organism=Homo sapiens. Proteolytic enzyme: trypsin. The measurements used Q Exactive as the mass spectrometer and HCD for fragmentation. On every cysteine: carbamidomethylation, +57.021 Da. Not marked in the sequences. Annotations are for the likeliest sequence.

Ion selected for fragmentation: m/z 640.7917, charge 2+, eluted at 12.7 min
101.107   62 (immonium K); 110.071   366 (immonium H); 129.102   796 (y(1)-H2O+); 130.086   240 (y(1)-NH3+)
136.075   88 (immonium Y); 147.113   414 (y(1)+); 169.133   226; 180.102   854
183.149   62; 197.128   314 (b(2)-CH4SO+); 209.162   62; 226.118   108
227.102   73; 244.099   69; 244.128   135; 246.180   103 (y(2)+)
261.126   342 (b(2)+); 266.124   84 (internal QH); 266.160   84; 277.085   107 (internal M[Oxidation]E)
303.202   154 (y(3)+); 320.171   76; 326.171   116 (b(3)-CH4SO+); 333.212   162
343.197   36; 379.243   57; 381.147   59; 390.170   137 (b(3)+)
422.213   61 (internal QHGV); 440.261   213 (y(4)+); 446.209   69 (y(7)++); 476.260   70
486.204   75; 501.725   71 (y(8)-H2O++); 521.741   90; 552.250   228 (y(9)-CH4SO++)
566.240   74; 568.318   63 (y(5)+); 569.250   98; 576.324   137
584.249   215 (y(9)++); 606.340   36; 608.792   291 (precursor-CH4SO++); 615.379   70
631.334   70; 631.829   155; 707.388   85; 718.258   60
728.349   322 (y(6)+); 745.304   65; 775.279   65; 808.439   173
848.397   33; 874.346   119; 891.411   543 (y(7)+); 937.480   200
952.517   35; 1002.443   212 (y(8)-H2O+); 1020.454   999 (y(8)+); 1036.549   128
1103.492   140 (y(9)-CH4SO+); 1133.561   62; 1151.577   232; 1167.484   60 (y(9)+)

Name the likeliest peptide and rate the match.
LM[Oxidation]EYCQHGVK [0.99]